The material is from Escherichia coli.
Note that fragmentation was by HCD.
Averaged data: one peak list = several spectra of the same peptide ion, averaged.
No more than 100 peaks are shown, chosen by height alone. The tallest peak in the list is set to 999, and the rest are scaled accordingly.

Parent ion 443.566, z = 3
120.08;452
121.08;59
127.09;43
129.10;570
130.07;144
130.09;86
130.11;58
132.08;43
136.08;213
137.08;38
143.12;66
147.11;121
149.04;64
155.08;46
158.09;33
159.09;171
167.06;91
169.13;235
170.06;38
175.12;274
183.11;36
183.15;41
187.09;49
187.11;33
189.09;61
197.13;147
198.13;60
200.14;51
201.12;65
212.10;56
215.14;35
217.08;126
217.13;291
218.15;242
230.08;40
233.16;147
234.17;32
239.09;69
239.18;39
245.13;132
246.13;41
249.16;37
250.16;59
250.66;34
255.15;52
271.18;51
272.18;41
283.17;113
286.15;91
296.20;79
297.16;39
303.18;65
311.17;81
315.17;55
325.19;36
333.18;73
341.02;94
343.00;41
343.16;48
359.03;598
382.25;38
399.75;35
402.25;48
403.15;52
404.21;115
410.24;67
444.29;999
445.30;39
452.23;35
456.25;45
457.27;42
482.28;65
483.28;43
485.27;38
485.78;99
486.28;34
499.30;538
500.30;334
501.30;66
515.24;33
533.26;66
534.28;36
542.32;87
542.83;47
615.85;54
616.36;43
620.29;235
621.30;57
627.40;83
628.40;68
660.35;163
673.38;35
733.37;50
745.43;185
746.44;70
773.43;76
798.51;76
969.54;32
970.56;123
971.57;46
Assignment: GGPVVWLSEADAK
Confidence: 0.99
Modified residues: none
Molecular formula: C60H93N15O19
Monoisotopic mass: 1327.6772 Da
Backbone bonds with an ion: 10 of 12
From protein: Respiratory nitrate reductase 1 alpha chain (narG, P09152)
Location: 1114-1126
Protein's organism: Escherichia coli
Residues the ladder does not order: G1-P3
Labelled peaks: 129.10 -> y1-H2O; 130.09 -> y1-NH3; 130.11 -> y1-H2O M+1; 147.11 -> y1; 159.09 -> immonium W; 200.14 -> y2-H2O; 201.12 -> y2-NH3; 212.10 -> b3; 218.15 -> y2; 283.17 -> a4; 311.17 -> b4; 315.17 -> y3-H2O; 333.18 -> y3; 382.25 -> a5; 404.21 -> y4; 410.24 -> b5; 515.24 -> y5-H2O; 533.26 -> y5; 620.29 -> y6; 621.30 -> y6 M+1; 733.37 -> y7